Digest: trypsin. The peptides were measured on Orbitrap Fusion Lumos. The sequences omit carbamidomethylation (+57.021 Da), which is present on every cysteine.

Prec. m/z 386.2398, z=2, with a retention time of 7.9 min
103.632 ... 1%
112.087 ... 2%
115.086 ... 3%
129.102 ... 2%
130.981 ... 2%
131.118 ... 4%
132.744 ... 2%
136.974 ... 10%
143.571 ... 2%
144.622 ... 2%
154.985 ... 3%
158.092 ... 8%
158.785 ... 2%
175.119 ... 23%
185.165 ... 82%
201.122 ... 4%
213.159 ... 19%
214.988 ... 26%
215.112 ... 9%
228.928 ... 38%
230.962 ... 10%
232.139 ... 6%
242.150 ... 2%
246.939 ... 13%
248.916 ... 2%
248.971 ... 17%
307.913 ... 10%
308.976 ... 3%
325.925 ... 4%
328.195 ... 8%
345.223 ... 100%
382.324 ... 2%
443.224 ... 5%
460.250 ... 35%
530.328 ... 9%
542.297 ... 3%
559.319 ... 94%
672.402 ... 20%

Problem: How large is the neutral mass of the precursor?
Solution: Neutral mass: 770.465 Da; formula: (m/z − 1.00728) × 2.

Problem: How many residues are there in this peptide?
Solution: 7 amino acid residues.

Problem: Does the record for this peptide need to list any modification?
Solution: No, there is none to report.

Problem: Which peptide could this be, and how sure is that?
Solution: {"VIVDIGR": "secure"}

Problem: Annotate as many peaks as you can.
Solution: 112.087 = imm. R-NH3, 158.092 = y1-NH3+, 175.119 = y1+, 185.165 = a2+, 213.159 = b2+, 215.112 = y2-NH3+, 232.139 = y2+, 328.195 = y3-NH3+, 345.223 = y3+, 443.224 = y4-NH3+, 460.250 = y4+, 542.297 = y5-NH3+, 559.319 = y5+, 672.402 = y6+

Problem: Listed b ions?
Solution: b2.

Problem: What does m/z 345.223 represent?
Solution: m/z 345.223 represents y3+, namely the last 3 residues (IGR), charge 1+.

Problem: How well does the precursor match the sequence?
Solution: The expected m/z is 386.2398, making the error 0.0 ppm.